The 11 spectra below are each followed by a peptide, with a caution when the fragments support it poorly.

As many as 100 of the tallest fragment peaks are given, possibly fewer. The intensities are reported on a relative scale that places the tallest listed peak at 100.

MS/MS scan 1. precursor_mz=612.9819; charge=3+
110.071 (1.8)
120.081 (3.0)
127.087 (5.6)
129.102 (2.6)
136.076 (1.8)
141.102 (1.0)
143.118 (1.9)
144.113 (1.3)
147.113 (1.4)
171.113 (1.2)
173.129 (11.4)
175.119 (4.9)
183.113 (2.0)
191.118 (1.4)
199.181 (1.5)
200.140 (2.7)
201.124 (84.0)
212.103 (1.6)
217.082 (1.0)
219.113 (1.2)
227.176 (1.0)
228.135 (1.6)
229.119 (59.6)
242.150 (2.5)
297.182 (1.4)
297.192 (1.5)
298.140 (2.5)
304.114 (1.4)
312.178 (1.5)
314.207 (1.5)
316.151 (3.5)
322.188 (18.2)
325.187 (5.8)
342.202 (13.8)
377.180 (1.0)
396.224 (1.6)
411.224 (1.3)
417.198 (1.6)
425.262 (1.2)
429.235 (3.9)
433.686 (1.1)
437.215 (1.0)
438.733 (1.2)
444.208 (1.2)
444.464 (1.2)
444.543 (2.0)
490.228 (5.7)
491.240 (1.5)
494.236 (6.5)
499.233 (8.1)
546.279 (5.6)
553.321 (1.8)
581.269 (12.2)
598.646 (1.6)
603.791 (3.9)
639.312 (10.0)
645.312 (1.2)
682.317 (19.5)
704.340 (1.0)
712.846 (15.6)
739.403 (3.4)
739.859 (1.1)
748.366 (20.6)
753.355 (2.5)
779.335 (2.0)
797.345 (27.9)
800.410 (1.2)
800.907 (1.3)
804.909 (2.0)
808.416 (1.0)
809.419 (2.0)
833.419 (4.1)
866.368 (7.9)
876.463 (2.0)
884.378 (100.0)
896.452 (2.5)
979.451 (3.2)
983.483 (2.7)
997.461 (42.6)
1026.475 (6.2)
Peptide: [+43.0058]-KGIAFADSGAHWQLHR
Estimated probability: 99%
Calculated monoisotopic mass: 1835.9179 Da; Error: +3.2 ppm; Measured neutral mass: 1835.924 Da
Interpreted peaks: y1 (175.119) | y2 (312.178) | y3 (425.262) | y4 (553.321) | y5 (739.403) | y6 (876.463) | y6²⁺ (438.733) | y9²⁺ (546.279) | y10²⁺ (603.791) | y11²⁺ (639.312) | y12²⁺ (712.846) | y13²⁺ (748.366) | y14²⁺ (804.909) | b8 (833.419) | b2-NH3 (212.103) | b3-NH3 (325.187) | b4-NH3 (396.224) | a1 (144.113) | H immonium (110.071) | F immonium (120.081)
Looks chimeric with: DIISDTSGDFR, charge 2, m/z 613.29; its peaks: b2 (229.119) | y2 (322.188) | b3 (342.202) | b4 (429.235) | y3 (437.215) | y4 (494.236) | y5 (581.269) | b6 (645.312) | y6 (682.317) | y7 (797.345) | y8 (884.378) | y9 (997.461)

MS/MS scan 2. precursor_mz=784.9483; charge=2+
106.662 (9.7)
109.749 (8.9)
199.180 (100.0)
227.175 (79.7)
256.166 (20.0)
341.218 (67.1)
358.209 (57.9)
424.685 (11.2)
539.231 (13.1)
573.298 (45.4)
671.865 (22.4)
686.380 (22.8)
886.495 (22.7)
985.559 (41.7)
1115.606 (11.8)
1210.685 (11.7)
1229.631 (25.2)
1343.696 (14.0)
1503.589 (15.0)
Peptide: LILN[+0.9840]EVSLLGSAPGGK
Estimated probability: 90%
Calculated monoisotopic mass: 1567.8821 Da; Error: -0.0 ppm; Measured neutral mass: 1567.882 Da
Interpreted peaks: y4 (358.209) | y7 (573.298) | y8 (686.380) | y10 (886.495) | y11 (985.559) | y13 (1229.631) | y14²⁺ (671.865) | b2 (227.175) | a2 (199.180)

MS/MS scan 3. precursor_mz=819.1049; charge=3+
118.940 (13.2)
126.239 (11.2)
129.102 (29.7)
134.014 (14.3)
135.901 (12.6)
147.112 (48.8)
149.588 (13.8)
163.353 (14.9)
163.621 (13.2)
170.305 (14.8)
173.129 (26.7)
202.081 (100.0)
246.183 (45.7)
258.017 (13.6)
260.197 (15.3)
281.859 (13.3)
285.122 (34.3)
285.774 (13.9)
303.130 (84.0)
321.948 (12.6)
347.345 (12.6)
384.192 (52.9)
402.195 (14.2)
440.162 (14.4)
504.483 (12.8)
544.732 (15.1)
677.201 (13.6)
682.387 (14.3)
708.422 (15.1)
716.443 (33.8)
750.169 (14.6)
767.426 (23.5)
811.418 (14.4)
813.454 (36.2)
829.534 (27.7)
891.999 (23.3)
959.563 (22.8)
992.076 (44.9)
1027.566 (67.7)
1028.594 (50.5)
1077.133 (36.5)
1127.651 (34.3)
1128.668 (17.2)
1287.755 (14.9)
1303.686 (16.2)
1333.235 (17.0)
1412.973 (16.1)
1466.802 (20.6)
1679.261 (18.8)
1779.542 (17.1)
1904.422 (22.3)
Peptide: SNTVASLHTEKNTLELSN[+0.9840]GVIVK
Estimated probability: 55%
Alternatives: SNTVASLHTEKN[+0.9840]TLELSNGVIVK, 35%
The doubt is over which residue is modified.
Measured neutral mass: 2454.293 Da
Interpreted peaks (top candidate): y1 (147.112) | y2 (246.183) | y13²⁺ (708.422) | y16²⁺ (891.999) | y19²⁺ (1027.566) | b2 (202.081) | b3 (303.130) | b4 (402.195) | y1-H2O (129.102) | b3-H2O (285.122) | b4-H2O (384.192)

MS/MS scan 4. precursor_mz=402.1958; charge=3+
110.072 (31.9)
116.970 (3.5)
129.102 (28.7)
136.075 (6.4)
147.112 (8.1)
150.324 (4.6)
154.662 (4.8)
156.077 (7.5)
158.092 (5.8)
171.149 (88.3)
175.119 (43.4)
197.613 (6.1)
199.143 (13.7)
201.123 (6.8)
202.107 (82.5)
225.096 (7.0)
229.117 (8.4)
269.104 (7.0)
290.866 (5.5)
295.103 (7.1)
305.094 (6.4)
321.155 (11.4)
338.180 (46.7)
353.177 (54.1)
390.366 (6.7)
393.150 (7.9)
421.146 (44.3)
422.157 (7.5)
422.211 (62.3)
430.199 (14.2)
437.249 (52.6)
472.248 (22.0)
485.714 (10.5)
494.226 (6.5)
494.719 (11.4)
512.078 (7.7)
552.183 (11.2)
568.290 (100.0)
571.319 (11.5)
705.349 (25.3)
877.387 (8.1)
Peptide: VVEGN[+0.9840]HMVYR
Estimated probability: 99%
Calculated monoisotopic mass: 1203.5706 Da; Error: -4.2 ppm; Measured neutral mass: 1203.566 Da
Interpreted peaks: y1 (175.119) | y2 (338.180) | y3 (437.249) | y4 (568.290) | y5 (705.349) | y5²⁺ (353.177) | y7 (877.387) | b2 (199.143) | y1-NH3 (158.092) | y2-NH3 (321.155) | y8-H2O²⁺ (494.719) | a2 (171.149) | internal VE-CO (201.123) | internal VE (229.117) | internal HM (269.104) | H immonium (110.072) | Y immonium (136.075)

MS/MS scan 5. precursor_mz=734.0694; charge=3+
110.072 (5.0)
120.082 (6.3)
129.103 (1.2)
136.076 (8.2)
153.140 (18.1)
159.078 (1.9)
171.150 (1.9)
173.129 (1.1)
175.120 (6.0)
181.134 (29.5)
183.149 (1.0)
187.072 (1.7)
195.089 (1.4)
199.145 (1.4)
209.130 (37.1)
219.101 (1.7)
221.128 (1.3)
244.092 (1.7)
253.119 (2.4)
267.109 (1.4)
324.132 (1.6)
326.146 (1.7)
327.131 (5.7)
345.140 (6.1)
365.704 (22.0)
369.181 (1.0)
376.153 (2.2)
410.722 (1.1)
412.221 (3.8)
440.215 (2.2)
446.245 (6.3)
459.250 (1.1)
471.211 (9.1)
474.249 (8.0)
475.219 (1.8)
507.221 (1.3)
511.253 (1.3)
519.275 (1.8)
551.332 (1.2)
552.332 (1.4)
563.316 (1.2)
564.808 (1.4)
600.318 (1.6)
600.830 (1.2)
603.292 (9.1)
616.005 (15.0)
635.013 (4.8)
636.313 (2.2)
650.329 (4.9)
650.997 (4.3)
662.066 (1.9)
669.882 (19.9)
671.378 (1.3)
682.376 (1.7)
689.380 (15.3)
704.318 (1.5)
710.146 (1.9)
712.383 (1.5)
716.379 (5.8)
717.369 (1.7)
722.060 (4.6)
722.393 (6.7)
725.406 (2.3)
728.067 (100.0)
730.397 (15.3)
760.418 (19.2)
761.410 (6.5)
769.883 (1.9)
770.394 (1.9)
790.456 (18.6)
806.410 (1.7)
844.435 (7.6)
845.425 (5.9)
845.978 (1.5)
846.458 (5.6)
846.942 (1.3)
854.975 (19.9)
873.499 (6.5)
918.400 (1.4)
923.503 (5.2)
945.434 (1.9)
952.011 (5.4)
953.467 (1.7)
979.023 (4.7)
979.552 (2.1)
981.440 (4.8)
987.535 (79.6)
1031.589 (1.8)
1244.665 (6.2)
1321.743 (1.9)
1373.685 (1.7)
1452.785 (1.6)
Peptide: [+42.0106]-LAAGHELQPLAIVDQRPSSR
Estimated probability: 99%
Calculated monoisotopic mass: 2199.1760 Da; Error: +4.7 ppm; Measured neutral mass: 2199.186 Da
Interpreted peaks: y1 (175.120) | y6 (730.397) | y6²⁺ (365.704) | y7 (845.425) | y10²⁺ (564.808) | y12²⁺ (669.882) | y14²⁺ (790.456) | y15²⁺ (854.975) | y16²⁺ (923.503) | y17²⁺ (952.011) | y17³⁺ (635.013) | y18²⁺ (987.535) | y6-H2O (712.383) | y12-NH3 (1321.743) | y13-NH3²⁺ (725.406) | y15-H2O²⁺ (845.978) | y15-NH3²⁺ (846.458) | y18-NH3²⁺ (979.023) | b2-H2O (209.130) | b5-H2O (474.249) | b6-H2O (603.292) | b7-H2O (716.379) | b8-H2O (844.435) | b11-H2O²⁺ (563.316) | b14-H2O (1452.785) | a2 (199.145) | precursor-H2O³⁺ (728.067) | internal GH (195.089) | internal DQ (244.092) | internal HE (267.109) | internal GHE (324.132) | H immonium (110.072)

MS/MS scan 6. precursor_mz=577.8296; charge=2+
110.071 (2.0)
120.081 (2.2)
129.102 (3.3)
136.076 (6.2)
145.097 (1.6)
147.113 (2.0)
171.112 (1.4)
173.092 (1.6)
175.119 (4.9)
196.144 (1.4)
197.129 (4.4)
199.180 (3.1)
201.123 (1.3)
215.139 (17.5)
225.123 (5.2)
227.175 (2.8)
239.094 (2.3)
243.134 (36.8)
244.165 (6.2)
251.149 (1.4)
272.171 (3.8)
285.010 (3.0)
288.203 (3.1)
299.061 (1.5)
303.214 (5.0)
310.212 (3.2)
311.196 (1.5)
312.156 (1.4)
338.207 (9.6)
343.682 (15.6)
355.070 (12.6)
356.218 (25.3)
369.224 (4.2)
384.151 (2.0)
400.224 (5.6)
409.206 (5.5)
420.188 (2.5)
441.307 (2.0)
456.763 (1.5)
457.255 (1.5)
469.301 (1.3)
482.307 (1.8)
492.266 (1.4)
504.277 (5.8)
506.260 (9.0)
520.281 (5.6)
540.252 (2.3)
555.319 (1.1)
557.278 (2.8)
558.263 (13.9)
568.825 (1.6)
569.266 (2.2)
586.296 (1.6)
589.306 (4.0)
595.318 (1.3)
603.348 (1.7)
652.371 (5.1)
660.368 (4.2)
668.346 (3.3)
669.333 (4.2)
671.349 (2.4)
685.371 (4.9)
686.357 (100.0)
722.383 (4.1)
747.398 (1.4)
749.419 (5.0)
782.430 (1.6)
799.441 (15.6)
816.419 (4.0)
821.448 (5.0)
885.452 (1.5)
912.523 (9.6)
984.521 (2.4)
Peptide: ELLLPGNN[+0.9840]RK
Estimated probability: 85%
Alternatives: ELLLPGN[+0.9840]NRK, 15%
The doubt is over which residue is modified.
Calculated monoisotopic mass: 1153.6455 Da; Error: -0.8 ppm; Measured neutral mass: 1153.645 Da
Interpreted peaks (top candidate): y1 (147.113) | y2 (303.214) | y5 (589.306) | y6 (686.357) | y6²⁺ (343.682) | y7 (799.441) | y7²⁺ (400.224) | y8 (912.523) | y8²⁺ (456.763) | b2 (243.134) | b3 (356.218) | b4 (469.301) | y1-H2O (129.102) | y6-NH3 (669.333) | b2-H2O (225.123) | b3-H2O (338.207) | a2 (215.139) | a4 (441.307) | precursor-H2O²⁺ (568.825) | internal LL-CO (199.180) | internal LL (227.175) | internal PGNN[+0.9840] (384.151) | internal PGNN[+0.9840]R (540.252)

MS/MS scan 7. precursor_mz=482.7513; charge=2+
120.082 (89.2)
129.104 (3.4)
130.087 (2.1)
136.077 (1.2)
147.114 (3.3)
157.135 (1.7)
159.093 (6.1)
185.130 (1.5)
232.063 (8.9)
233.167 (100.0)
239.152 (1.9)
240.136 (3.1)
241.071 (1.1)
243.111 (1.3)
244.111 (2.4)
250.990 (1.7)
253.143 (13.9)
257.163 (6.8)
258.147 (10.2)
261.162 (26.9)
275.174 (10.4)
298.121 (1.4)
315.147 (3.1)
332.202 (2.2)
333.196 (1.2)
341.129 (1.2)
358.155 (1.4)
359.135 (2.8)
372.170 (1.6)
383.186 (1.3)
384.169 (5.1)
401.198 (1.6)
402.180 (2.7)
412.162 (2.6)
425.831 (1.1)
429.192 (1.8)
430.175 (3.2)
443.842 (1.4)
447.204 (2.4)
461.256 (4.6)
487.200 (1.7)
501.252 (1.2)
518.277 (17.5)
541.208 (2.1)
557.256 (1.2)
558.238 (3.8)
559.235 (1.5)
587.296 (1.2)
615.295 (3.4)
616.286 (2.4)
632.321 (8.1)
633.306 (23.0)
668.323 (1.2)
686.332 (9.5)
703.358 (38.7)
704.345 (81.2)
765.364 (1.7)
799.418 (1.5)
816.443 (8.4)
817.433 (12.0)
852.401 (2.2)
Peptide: FLAN[+0.9840]GWQK
Estimated probability: 99%
Calculated monoisotopic mass: 963.4814 Da; Error: +6.9 ppm; Measured neutral mass: 963.488 Da
Interpreted peaks: y1 (147.114) | y2 (275.174) | y3 (461.256) | y4 (518.277) | y5 (633.306) | y6 (704.345) | y7 (817.433) | b2 (261.162) | b3 (332.202) | y1-H2O (129.104) | y1-NH3 (130.087) | y2-H2O (257.163) | y2-NH3 (258.147) | y4-NH3 (501.252) | y5-NH3 (616.286) | a2 (233.167) | internal LA-CO (157.135) | internal LA (185.130) | internal GW (244.111) | internal WQ (315.147) | internal GWQ (372.170) | internal AN[+0.9840]GW (430.175) | internal N[+0.9840]GWQ (487.200) | F immonium (120.082) | W immonium (159.093)

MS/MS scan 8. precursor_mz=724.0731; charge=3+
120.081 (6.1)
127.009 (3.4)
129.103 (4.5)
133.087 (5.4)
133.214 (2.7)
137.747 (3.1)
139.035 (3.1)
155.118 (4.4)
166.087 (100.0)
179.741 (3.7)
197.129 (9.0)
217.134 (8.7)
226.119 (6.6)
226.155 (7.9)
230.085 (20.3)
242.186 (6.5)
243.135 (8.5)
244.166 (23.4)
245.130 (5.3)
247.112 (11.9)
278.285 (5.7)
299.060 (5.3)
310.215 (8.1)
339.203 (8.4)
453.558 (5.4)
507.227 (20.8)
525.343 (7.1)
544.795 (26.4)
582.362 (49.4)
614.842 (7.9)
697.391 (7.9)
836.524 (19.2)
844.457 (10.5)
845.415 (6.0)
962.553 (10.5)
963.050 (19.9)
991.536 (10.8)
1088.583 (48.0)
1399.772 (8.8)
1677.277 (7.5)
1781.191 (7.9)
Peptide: VM[+15.9949]PVLKSPTIPFFDPQIPK
Estimated probability: 90%
Calculated monoisotopic mass: 2169.1908 Da; Error: +3.1 ppm; Measured neutral mass: 2169.197 Da
Interpreted peaks: y2 (244.166) | y5 (582.362) | y6 (697.391) | y7 (844.457) | y8 (991.536) | y9 (1088.583) | y9²⁺ (544.795) | y12 (1399.772) | y17²⁺ (962.553) | b2 (247.112) | y1-H2O (129.103) | y2-H2O (226.155) | internal PVL (310.215) | internal PQI (339.203) | internal PFFD (507.227) | internal PVLKS (525.343) | F immonium (120.081) | y17²⁺ isotope (963.050)

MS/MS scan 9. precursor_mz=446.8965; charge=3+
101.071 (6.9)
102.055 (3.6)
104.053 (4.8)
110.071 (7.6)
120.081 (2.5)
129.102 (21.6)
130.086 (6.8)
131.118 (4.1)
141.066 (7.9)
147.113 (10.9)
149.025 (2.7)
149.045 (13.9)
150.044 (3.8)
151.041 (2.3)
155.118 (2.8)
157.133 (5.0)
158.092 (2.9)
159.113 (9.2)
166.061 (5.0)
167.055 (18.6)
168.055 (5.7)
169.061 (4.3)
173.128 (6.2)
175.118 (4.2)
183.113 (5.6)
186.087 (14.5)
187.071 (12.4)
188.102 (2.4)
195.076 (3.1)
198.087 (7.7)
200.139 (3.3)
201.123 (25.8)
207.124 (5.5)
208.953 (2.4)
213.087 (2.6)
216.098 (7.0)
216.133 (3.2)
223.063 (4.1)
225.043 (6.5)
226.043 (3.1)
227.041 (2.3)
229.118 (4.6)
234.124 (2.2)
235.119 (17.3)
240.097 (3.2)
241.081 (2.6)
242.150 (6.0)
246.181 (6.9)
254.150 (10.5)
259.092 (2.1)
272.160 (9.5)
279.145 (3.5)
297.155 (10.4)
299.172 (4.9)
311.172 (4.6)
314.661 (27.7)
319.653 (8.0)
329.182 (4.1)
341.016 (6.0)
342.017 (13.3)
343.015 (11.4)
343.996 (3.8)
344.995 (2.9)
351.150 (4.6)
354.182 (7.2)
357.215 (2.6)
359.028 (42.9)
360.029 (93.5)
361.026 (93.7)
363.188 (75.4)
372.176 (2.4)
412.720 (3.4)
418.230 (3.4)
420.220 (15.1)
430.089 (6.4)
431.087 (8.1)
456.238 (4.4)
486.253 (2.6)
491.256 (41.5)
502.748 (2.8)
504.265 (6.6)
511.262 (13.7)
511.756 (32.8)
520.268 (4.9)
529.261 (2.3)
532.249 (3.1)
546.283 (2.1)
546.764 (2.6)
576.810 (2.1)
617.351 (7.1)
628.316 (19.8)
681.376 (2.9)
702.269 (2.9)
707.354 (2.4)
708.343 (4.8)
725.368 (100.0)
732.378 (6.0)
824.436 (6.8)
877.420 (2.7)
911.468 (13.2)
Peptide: AN[+0.9840]LQSVPHASASR
Estimated probability: 80%
Alternatives: ANLQ[+0.9840]SVPHASASR, 15%
The doubt is over which residue is modified.
Measured neutral mass: 1337.668 Da
Interpreted peaks (top candidate): y1 (175.118) | y4 (420.220) | y5 (491.256) | y6 (628.316) | y6²⁺ (314.661) | y7 (725.368) | y7²⁺ (363.188) | y8 (824.436) | y8²⁺ (412.720) | y9 (911.468) | y9²⁺ (456.238) | y10²⁺ (520.268) | y11²⁺ (576.810) | b2 (187.071) | y1-NH3 (158.092) | y7-H2O (707.354) | y7-NH3 (708.343) | y7-H2O²⁺ (354.182) | y10-H2O²⁺ (511.262) | y10-NH3²⁺ (511.756) | b2-H2O (169.061) | a3 (272.160) | internal LQS-H2O (311.172) | internal LQS (329.182) | Q immonium (101.071) | H immonium (110.071)

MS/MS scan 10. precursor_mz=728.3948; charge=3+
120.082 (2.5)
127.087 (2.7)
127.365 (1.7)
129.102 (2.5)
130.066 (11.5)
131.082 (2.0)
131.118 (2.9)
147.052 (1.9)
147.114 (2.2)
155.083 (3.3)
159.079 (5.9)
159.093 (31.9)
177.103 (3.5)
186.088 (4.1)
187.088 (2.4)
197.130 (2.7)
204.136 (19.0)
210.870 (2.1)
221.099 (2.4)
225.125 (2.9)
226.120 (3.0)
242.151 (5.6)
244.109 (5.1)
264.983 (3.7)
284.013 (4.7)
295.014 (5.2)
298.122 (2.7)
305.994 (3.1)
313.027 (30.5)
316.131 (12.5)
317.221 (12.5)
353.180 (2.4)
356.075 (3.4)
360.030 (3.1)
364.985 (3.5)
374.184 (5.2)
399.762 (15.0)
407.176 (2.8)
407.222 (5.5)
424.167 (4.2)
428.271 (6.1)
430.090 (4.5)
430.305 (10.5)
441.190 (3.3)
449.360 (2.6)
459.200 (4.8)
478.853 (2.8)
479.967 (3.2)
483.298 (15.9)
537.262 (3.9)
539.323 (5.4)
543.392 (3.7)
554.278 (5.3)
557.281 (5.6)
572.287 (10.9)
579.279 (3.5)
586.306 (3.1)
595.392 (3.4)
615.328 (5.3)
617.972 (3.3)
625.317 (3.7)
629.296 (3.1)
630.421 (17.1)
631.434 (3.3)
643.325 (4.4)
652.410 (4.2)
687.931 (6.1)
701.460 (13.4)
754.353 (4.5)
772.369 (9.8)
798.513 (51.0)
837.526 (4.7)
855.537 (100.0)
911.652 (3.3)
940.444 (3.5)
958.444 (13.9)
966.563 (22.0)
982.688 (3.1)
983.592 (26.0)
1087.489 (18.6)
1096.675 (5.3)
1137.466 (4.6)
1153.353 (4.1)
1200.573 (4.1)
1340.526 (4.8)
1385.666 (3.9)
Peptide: SAGWGLAEWELQGPASLLLGK
Estimated probability: 99%
Calculated monoisotopic mass: 2182.1423 Da; Error: +9.3 ppm; Measured neutral mass: 2182.163 Da
Interpreted peaks: y1 (147.114) | y2 (204.136) | y3 (317.221) | y4 (430.305) | y5 (543.392) | y6 (630.421) | y7 (701.460) | y8 (798.513) | y8²⁺ (399.762) | y9 (855.537) | y9²⁺ (428.271) | y10 (983.592) | y11 (1096.675) | b2 (159.079) | b5 (459.200) | b6 (572.287) | b7 (643.325) | b8 (772.369) | b9 (958.444) | b10 (1087.489) | b11 (1200.573) | b13 (1385.666) | y1-H2O (129.102) | y9-H2O (837.526) | y10-NH3 (966.563) | y10-H2O²⁺ (483.298) | b5-H2O (441.190) | b6-H2O (554.278) | b7-H2O (625.317) | b8-H2O (754.353) | b9-H2O (940.444) | a2 (131.082) | a7 (615.328) | internal GP-CO (127.087) | internal GP (155.083) | internal QG (186.088) | internal GPA (226.120) | internal LQ (242.151) | internal GW (244.109) | internal EW-H2O (298.122) | internal EW (316.131) | W immonium (159.093)

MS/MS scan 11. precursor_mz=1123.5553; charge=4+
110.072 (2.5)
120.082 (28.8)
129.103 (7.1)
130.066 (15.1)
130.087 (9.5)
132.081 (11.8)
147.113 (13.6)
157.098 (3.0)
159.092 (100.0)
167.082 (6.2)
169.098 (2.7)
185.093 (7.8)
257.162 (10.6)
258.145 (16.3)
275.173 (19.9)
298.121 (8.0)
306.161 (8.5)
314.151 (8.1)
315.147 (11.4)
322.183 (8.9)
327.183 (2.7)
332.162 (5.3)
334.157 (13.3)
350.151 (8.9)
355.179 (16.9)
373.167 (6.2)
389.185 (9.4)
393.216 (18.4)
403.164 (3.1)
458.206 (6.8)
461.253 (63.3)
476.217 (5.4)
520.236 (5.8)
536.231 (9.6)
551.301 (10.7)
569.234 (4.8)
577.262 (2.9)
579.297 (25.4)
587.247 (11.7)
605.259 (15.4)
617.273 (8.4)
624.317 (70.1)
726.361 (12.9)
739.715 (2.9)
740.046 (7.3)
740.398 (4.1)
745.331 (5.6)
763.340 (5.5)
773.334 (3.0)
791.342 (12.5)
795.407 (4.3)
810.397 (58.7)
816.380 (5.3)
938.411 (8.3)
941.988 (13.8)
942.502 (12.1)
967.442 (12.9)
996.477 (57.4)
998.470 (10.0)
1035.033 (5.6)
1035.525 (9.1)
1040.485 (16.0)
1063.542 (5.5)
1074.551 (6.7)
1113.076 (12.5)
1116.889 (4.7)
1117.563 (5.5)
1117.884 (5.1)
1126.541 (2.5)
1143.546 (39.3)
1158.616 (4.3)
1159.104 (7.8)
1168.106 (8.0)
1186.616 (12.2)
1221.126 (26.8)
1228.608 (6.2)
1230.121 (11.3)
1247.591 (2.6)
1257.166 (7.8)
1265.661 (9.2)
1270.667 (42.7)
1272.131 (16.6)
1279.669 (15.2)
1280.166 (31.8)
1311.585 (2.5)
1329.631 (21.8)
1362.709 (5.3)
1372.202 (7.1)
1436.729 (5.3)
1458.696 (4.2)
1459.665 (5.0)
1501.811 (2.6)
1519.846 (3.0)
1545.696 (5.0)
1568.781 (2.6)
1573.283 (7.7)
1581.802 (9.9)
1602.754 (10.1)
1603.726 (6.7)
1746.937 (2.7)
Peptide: [-17.0265]-QLPAWFDQAKFGIFIHWGVFSVPSFGSEWFWWYWQK
Estimated probability: 99%
Calculated monoisotopic mass: 4490.1571 Da; Error: +7.8 ppm; Measured neutral mass: 4490.192 Da
Interpreted peaks: y1 (147.113) | y2 (275.173) | y3 (461.253) | y4 (624.317) | y5 (810.397) | y6 (996.477) | y7 (1143.546) | y8 (1329.631) | y10 (1545.696) | y14²⁺ (967.442) | b4 (393.216) | b5 (579.297) | b6 (726.361) | b9 (1040.485) | b16²⁺ (941.988) | b17²⁺ (1035.033) | b18²⁺ (1063.542) | b19²⁺ (1113.076) | b20²⁺ (1186.616) | b21²⁺ (1230.121) | b22²⁺ (1279.669) | b28²⁺ (1581.802) | b29³⁺ (1116.889) | y1-H2O (129.103) | y1-NH3 (130.087) | y2-H2O (257.162) | y2-NH3 (258.145) | b21-H2O²⁺ (1221.126) | b22-H2O²⁺ (1270.667) | b24-H2O²⁺ (1362.709) | b25-NH3²⁺ (1436.729) | b28-NH3²⁺ (1573.283) | a5 (551.301) | internal GV (157.098) | internal PS-H2O (167.082) | internal PA (169.098) | internal PS (185.093) | internal WF-CO (306.161) | internal PSF-H2O (314.151) | internal WQ (315.147) | internal PSF (332.162) | internal WF (334.157) | internal WY (350.151) | internal PAW (355.179) | internal WW (373.167) | internal PSFG (389.185) | internal SEW (403.164) | internal PSFGS (476.217) | internal WFW (520.236) | internal WWY (536.231) | internal PSFGSE (605.259) | internal PAWFD (617.273) | internal PAWFDQ (745.331) | H immonium (110.072) | F immonium (120.082) | W immonium (159.092) | b22²⁺ isotope (1280.166)

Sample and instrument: The analysed material came from Homo sapiens. Protease: trypsin. MS2 fragmentation method: HCD.